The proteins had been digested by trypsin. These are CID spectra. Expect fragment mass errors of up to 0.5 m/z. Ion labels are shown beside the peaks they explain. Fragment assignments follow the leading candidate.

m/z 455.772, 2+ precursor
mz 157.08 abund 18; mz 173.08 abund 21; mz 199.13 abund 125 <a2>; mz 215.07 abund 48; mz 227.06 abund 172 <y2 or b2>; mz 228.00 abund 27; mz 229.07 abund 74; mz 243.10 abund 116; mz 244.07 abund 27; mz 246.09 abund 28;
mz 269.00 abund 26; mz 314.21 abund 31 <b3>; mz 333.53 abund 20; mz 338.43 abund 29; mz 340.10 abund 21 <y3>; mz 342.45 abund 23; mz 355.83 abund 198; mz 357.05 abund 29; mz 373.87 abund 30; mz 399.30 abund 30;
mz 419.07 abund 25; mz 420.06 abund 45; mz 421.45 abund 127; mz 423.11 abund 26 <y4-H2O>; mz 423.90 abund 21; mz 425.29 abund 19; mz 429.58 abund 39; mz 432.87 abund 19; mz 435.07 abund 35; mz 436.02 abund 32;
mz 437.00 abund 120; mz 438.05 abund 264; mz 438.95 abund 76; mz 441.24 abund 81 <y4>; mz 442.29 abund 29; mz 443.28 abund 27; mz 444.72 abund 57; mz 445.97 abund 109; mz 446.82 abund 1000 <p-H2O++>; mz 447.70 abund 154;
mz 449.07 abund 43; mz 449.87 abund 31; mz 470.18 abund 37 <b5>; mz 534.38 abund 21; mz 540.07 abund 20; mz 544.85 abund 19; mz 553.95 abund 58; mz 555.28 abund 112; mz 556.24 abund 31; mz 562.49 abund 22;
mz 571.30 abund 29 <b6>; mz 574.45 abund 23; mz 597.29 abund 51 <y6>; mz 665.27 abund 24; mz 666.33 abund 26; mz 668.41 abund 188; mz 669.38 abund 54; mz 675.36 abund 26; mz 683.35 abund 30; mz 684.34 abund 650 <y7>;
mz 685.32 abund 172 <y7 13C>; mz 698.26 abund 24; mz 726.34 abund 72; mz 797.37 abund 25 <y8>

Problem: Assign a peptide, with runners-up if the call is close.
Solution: LLSGVTIAH
Reliability: 99%